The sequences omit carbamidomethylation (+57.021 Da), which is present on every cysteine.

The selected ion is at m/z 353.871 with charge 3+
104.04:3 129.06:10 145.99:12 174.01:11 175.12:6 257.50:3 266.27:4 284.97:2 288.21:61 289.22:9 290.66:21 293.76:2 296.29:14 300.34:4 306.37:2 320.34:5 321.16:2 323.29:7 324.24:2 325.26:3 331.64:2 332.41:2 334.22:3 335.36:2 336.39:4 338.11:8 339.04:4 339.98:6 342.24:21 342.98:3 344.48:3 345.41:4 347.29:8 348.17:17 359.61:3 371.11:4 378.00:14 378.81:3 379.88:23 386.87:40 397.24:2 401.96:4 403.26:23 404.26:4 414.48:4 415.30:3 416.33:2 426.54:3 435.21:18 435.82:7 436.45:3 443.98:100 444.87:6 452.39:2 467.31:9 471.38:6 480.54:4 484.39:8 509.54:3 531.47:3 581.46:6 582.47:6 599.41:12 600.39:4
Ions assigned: y2 = 288.21 | y3 = 403.26 | y4 = 531.47 | y6++ = 379.88 | y7++ = 443.98 | b1 = 174.01 | b6++ = 386.87 | a1 = 145.99 | y7+++ or b7+++ = 296.29 | precursor-H2O+++ = 348.17 | imm. M = 104.04 | y3 isotope = 404.26
Interpretation: [Acetyl]-MKINKDIR [0.99]
Mods: acetylation on the N-terminus | Calculated monoisotopic mass: 1058.5907 Da | Share of listed intensity explained: 52% | Backbone bonds with an ion: 5 of 7 | Protein match: Uncharacterized protein YaaR (yaaR, P37539) | Location: 1-8 | Stretches of unproven order: I3-N4, I7-R8

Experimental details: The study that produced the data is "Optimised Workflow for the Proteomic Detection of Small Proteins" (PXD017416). Species sampled: Bacillus subtilis subsp. subtilis str. 168. Sample conditions: strain: 168 trp+; material: cells (intracellular proteins); extract: Arg-C digest; method: LTQ Orbitrap Elite, CID. MS/MS fragmentation: CID. Fragments were measured at unit resolution, so match them within 0.5 m/z.